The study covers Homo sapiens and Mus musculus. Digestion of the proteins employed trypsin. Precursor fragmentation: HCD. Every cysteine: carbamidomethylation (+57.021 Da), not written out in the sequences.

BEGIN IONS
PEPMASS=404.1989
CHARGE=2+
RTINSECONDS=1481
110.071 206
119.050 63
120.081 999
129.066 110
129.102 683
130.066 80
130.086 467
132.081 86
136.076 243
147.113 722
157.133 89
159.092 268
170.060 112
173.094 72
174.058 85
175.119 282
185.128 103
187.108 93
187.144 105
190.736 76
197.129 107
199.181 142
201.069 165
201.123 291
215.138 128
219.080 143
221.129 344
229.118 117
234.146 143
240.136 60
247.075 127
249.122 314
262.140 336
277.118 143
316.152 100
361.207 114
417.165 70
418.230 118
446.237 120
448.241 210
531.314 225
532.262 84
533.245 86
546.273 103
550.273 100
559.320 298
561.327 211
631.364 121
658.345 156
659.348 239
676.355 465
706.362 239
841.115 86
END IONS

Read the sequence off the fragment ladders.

The precursor, m/z 404.1989 with charge state 2+, has neutral mass 806.383 Da.

y ladder from the C-terminus, baseline water + proton = 19.018:
y1 147.113: +128.095 = K
y2 262.140: +115.027 = D
y3 361.207: +99.067 = V
y4 448.241: +87.034 = S
y5 561.327: +113.086 = L/I
y6 676.355: +115.028 = D
Mass difference, last y ion to MH+: 131.04 = M

MDLSVDK, calculated mass 806.384 Da, is the peptide that was matched. Note that the steps do not separate L from I.

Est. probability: 99%
Ions assigned: 147.113 (y1), 129.102 (y1-H2O), 130.086 (y1-NH3), 676.355 (y6), 262.140 (y2), 561.327 (y5), 448.241 (y4), 658.345 (y6-H2O), 219.080 (a2), 247.075 (b2), 361.207 (y3), 316.152 (internal DLS)